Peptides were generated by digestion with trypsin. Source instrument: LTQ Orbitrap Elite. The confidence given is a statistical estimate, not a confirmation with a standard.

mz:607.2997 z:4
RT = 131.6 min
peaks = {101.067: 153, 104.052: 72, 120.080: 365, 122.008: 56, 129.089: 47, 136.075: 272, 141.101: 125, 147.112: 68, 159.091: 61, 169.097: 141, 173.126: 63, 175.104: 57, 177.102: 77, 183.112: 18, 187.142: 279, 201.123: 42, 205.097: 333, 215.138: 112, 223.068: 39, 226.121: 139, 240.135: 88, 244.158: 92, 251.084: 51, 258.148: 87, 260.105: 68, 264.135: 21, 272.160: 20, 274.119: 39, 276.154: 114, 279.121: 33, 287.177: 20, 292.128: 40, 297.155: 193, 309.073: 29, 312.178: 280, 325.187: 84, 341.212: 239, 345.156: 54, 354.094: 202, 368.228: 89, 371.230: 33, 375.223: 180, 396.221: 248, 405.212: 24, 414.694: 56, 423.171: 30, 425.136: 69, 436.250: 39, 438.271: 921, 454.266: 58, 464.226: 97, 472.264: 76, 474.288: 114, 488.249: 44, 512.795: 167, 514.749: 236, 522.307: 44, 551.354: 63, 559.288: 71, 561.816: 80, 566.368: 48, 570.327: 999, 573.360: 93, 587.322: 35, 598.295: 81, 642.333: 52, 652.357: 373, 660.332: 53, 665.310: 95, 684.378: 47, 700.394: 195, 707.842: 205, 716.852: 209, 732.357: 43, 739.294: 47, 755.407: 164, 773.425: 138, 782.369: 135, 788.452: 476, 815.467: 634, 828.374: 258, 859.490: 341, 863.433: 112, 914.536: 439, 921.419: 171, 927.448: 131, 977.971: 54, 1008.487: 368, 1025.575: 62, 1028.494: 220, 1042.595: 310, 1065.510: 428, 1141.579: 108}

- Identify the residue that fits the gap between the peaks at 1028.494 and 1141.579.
  Delta = 113.085; match: leucine or isoleucine (L/I) (residue mass 113.084).

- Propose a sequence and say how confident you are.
  TLGSIIDYMQYLTVYTHDHR
Conf.: confident

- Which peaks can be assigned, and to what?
  104.052 = imm. M, 136.075 = imm. Y, 187.142 = a2, 205.097 = y3-H2O(2+), 215.138 = b2, 272.160 = b3, 274.119 = y4-NH3(2+), 312.178 = y2, 371.230 = int. LGSI, 405.212 = int. QYL, 414.694 = y6(2+), 423.171 = int. YMQ, 454.266 = b5-H2O, 464.226 = y7(2+), 514.749 = y8(2+), 665.310 = y5, 700.394 = b7, 707.842 = y11-H2O(2+), 716.852 = y11(2+), 782.369 = y12(2+), 828.374 = y6, 921.419 = y14(2+), 927.448 = y7, 977.971 = y15(2+), 1028.494 = y8, 1141.579 = y9

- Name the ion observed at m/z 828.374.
  The peak at m/z 828.374 is assigned to y6, which represents the last 6 residues (YTHDHR), charge 1+.